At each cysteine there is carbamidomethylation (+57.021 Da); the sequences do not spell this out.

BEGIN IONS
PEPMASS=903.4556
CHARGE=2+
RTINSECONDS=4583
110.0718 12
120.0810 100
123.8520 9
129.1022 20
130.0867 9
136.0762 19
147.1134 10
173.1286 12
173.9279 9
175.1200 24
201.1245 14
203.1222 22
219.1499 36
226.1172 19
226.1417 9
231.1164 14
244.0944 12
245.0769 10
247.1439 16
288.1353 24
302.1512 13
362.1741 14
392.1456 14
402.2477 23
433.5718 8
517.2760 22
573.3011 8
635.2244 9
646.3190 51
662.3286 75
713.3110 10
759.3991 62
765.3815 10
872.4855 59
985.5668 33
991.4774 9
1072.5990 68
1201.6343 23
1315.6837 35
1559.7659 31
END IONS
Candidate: VFDENESLLLEDNIR (prob. 0.99)
Formula: C78H124N20O29; Calculated monoisotopic mass: 1804.8843 Da; Explained intensity: 67%; Taxon: Homo sapiens; Precursor neutral mass: 1804.897 Da; Termini: one end was not made by the enzyme
Interpreted peaks:
175.1200  y1
402.2477  y3
517.2760  y4
646.3190  y5
759.3991  y6
872.4855  y7
985.5668  y8
1072.5990  y9
1201.6343  y10
1315.6837  y11
1559.7659  y13
247.1439  b2
362.1741  b3
219.1499  a2
173.1286  SL-CO internal
201.1245  SL internal
244.0944  EN internal
245.0769  DE internal
392.1456  FDE internal
120.0810  immonium F

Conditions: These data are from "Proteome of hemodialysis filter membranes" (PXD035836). The sample is from Homo sapiens. Recorded for this sample: material: hemodialysis membrane eluate; clinical group: end stage renal disease; treatment: hemodialysis; extract: chaotropic buffer elution; time: day 5; method: Orbitrap Exploris 480 with FAIMS. Proteins were cut into peptides with trypsin. Ion dissociation was performed by HCD.